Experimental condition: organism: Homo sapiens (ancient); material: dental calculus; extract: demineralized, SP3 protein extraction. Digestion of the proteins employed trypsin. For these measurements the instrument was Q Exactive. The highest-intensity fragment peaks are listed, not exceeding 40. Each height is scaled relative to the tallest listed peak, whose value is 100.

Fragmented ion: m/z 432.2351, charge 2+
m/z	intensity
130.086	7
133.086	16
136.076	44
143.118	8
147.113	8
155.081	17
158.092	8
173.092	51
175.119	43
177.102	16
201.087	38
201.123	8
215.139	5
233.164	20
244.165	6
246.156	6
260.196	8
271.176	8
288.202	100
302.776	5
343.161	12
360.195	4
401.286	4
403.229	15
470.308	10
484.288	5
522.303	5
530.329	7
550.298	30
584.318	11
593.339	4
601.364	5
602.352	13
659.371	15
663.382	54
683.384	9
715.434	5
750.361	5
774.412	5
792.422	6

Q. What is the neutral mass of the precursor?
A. (m/z − 1.00728) × 2 = 862.456 Da.

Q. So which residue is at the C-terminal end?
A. R (arginine).

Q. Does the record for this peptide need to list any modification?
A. The answer is yes: deamidation on N5.

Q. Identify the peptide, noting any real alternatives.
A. AELFN[Deamidated]LR (confident)

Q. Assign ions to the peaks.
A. y2 (288.202); y5 (663.382); a2 (173.092); y1 (175.119); b2 (201.087); y4 (550.298); y3 (403.229); y1-NH3 (158.092); y2-NH3 (271.176); y6 (792.422); y6-H2O (774.412)

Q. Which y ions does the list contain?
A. y1, y2, y3, y4, y5 and y6.